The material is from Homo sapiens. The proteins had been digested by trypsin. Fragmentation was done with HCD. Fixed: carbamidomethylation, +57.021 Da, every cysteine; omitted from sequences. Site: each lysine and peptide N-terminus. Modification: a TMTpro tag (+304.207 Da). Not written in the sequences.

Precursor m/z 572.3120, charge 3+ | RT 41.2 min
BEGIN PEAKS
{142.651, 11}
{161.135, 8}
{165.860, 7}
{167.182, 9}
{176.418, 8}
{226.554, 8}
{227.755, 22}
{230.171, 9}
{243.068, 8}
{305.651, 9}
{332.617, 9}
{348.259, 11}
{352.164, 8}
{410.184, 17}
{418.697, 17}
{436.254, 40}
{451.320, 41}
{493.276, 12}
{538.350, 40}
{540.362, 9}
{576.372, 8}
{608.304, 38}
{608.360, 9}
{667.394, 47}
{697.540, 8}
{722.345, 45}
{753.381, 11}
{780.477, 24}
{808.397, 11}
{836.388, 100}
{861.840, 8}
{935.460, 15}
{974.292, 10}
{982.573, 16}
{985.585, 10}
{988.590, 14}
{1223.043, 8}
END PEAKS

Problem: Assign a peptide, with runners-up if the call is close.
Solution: MGDNNVIESK
Certainty: 0.99

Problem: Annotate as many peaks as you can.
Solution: y1 at 451.320, y2 at 538.350, y3 at 667.394, y4 at 780.477, b1 at 436.254, b2 at 493.276, b3 at 608.304, b4 at 722.345, b5 at 836.388, b6 at 935.460, a5 at 808.397

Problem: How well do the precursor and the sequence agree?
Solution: Calculated m/z 572.3145 implies an error of -4.4 ppm.

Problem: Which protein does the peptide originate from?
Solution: Dynactin subunit 6 (DCTN6, O00399), residues 101 to 110.

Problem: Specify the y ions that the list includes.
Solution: y1, y2, y3 and y4.